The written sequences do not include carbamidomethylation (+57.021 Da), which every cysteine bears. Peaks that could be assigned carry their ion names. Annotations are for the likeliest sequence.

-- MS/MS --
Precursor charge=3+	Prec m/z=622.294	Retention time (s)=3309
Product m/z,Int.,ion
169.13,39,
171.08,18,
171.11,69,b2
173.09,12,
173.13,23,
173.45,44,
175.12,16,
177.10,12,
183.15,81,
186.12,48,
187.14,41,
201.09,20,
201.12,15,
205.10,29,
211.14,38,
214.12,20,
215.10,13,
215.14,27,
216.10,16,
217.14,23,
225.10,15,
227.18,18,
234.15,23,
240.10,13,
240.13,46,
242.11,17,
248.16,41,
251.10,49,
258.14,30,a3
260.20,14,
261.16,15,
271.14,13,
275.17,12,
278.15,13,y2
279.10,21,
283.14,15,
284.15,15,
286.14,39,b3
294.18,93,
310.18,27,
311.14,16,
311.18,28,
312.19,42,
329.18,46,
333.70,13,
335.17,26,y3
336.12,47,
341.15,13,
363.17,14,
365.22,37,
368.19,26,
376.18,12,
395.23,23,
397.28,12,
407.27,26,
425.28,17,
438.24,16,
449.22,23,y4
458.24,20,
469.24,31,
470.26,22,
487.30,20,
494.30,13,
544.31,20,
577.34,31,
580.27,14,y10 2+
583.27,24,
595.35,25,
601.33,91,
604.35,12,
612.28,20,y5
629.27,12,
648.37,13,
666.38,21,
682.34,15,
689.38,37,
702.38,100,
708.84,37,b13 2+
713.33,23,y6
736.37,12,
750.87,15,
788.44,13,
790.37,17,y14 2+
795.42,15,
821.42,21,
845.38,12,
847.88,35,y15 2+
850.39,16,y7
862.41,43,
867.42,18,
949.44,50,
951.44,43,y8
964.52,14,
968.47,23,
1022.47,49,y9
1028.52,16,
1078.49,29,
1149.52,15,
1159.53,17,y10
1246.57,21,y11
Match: AVDYGLSHATHTYNGMK
Confidence: confident, 99%
Formula: C81H121N23O26S | Calculated mass: 1863.8574 Da | Explained intensity: 18% | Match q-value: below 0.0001 | Source protein: N-acetylglucosamine-6-phosphate deacetylase (nagA, D5RCG4) | Position in protein: 210-226 | Protein's organism: Fusobacterium nucleatum | Observed mass: 1863.860 Da

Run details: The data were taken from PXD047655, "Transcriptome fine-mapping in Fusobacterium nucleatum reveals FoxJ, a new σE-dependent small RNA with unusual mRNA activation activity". The sample was taken from Fusobacterium nucleatum subsp. nucleatum ATCC 23726. Experimental condition: strain: ATCC 23726; material: cells; genome: NZ_CP028109.1. The peptides result from digestion with trypsin. Note that the data were acquired on Orbitrap Fusion with HCD fragmentation.